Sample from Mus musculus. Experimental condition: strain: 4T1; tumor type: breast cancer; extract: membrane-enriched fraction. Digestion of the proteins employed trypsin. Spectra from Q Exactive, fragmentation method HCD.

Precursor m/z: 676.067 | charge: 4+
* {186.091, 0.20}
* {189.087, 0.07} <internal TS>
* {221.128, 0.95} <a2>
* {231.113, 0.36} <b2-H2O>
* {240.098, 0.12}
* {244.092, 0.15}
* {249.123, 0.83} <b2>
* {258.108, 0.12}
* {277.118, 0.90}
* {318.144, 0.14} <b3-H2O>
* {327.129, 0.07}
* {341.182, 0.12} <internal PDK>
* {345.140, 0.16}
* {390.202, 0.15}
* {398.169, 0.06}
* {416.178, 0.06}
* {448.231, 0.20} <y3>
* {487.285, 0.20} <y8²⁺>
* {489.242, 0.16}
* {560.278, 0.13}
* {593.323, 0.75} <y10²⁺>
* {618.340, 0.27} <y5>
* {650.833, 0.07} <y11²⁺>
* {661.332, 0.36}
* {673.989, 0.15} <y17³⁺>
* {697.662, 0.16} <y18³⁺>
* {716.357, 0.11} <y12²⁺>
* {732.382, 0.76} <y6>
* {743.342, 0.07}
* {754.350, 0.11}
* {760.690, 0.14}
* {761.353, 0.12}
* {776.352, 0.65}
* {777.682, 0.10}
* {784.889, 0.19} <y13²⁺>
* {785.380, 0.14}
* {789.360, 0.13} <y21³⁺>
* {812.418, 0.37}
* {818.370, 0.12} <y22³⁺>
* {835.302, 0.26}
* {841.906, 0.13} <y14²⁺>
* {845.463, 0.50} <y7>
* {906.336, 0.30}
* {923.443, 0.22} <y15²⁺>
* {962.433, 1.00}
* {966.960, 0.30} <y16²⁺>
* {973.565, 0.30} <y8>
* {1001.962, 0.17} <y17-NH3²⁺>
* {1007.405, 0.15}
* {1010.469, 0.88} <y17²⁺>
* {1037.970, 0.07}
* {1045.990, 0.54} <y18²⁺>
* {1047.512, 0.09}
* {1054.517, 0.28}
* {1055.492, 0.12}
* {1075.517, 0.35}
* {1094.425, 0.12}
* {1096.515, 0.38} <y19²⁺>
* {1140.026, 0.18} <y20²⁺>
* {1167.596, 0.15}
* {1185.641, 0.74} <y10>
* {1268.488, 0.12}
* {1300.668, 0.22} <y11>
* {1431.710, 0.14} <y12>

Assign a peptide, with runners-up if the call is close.
#1 FTSSSTASSYNHMDPDKLNGLWSR, 99%
Likely co-fragmented peptide: FEIWDTAGQER/2 at m/z 676.32, with b2 (277.118) | b3 (390.202) | y4 (489.242) | y5 (560.278) | y6 (661.332) | y7 (776.352) | y8 (962.433) | y9 (1075.517)